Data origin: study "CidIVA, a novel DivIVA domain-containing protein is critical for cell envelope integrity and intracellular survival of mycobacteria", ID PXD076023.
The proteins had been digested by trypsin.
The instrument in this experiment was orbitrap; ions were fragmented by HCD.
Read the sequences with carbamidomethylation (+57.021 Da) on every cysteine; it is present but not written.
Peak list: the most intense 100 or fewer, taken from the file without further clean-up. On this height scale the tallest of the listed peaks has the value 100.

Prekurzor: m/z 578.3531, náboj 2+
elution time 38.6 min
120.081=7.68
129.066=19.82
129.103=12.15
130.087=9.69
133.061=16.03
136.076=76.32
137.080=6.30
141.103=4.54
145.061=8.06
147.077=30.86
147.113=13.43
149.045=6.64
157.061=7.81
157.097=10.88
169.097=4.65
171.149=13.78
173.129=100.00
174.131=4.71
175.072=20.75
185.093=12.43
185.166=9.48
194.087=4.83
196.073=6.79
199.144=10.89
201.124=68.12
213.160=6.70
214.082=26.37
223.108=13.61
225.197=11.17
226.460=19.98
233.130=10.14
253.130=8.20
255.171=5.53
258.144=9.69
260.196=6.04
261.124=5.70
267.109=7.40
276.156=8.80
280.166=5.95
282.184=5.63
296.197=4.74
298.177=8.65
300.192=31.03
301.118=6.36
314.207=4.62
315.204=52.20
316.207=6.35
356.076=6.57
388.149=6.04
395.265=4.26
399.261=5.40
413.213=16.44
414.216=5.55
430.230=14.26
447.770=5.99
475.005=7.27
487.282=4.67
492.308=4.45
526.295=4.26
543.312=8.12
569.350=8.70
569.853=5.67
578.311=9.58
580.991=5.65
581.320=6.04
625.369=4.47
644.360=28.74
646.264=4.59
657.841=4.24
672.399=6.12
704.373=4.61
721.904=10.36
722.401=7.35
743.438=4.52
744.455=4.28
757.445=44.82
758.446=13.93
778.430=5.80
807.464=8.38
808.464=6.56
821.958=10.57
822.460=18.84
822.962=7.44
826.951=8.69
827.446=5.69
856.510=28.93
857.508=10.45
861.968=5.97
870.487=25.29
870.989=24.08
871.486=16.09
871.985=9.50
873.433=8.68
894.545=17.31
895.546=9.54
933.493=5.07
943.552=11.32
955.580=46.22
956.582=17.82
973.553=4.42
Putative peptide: TVVVLTIDPAK
Assignment confidence: 0.99
Modified residues: none
Calculated mass: 1154.6911 Da
Intensity explained: 42%
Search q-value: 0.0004
Explained peaks:
mz,ion
147.113,y1
315.204,y3
430.230,y4
543.312,y5
644.360,y6
757.445,y7
856.510,y8
955.580,y9
201.124,b2
300.192,b3
399.261,b4
129.103,y1-18
130.087,y1-17
298.177,y3-17
282.184,b3-18
173.129,a2
569.350,prec-18^2
296.197,internal-VLT-18
314.207,internal-VLT
174.131,a2 isotope
316.207,y3 isotope
569.853,prec-18^2 isotope
758.446,y7 isotope
857.508,y8 isotope
956.582,y9 isotope